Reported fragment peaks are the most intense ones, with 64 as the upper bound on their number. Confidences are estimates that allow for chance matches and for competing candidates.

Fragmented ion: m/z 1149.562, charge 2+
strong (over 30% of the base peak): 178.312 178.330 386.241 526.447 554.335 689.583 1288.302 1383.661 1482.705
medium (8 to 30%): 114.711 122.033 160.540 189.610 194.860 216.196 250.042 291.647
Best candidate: LSSAVTDAAVGNDGQAEGTPAPAAK
Assignment confidence: 60%
Peaks accounted for:
386.24 → y4+
554.34 → y6+
1383.66 → y15+
1482.71 → y16+

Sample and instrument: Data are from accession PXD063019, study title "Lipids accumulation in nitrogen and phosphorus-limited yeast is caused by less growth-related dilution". Species in the dataset: Yarrowia lipolytica and Rhodotorula toruloides. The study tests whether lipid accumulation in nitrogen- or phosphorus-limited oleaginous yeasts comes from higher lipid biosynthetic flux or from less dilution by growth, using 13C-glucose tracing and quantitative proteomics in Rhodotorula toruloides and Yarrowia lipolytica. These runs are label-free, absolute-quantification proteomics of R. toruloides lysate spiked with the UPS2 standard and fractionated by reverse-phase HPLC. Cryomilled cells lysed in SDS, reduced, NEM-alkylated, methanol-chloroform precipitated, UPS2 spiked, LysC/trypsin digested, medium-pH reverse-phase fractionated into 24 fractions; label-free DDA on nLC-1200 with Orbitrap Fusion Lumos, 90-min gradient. Sample details: strain: IFO0880; material: cells; method: label-free data-dependent acquisition, Orbitrap Fusion Lumos. Cleaved with trypsin. These are HCD spectra.